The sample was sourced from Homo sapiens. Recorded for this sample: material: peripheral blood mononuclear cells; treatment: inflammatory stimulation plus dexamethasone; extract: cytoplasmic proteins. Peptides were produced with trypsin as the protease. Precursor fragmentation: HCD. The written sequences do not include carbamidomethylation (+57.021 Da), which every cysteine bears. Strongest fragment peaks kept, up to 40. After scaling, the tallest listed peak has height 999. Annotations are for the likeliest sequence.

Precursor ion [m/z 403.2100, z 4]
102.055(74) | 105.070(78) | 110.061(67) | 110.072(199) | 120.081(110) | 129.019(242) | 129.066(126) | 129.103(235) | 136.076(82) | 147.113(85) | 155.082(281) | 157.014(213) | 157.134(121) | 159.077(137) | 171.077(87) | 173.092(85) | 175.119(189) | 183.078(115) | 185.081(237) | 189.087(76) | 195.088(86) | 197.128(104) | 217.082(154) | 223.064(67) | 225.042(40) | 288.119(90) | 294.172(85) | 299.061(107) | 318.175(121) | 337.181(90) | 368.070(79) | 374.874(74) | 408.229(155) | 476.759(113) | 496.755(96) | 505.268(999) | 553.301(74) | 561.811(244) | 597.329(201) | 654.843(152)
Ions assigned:
  102.055 a1
  110.072 H immonium
  173.092 a2
  175.119 y1
  183.078 b2-H2O
  189.087 internal-TD-CO
  195.088 internal-GH
  217.082 internal-TD
  288.119 internal-ATD
  294.172 y4++
  318.175 y7+++
  337.181 y8+++
  374.874 y9+++
  408.229 y6++
  476.759 y7++
  496.755 y8-NH3++
  505.268 y8++
  553.301 y9-NH3++
  561.811 y9++
  597.329 y10++
  654.843 y11++
Top hit: EATDAIGHLDRQQR
Confidence: strong
Mods: none; Chemical formula: C65H108N24O24; Monoisotopic mass: 1608.7968 Da; Precursor error: +8.7 ppm; Cleavages seen: 8 of 13; Taxon: Homo sapiens; Residues the ladder does not order: E1-T3, L9-D10, R11-Q13